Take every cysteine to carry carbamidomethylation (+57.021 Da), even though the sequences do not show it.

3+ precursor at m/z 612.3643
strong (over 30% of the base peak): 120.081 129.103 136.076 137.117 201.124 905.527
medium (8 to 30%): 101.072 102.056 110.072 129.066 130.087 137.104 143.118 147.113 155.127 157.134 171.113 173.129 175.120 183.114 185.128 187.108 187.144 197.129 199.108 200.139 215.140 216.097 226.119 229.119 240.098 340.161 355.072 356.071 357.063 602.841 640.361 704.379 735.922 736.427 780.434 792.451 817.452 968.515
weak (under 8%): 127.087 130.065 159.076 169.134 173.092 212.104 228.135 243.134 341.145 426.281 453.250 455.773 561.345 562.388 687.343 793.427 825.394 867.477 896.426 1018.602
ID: DLK[+8.0142]PQNLLIDDK[+8.0142]GTIK[+8.0142] 99%
Formula: C62[13C]18H139N15[15N]6O26
Calculated monoisotopic mass: 1834.0626 Da
Precursor error: +4.6 ppm
Intensity explained: 35%
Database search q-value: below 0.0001
Source protein: Cyclin-dependent kinase 1 (CDK1, P06493)
Protein positions: 128-143
Order taken from the database: D1-L2, P4-N6, G13-I15
Fragment ions:
mz,ion
155.13,y(1)
426.28,y(4)
562.39,y(5)
792.45,y(7)
905.53,y(8)
1018.60,y(9)
735.92,y(13)++
229.12,b(2)
183.11,b(3)++
704.38,b(6)
817.45,b(7)
137.12,y(1)-H2O
687.34,b(6)-NH3
201.12,a(2)
340.16,int(PQN)
101.07,imm. Q
736.43,y(13)++ 13C

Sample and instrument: Digestion: trypsin. Setup: Q Exactive, HCD.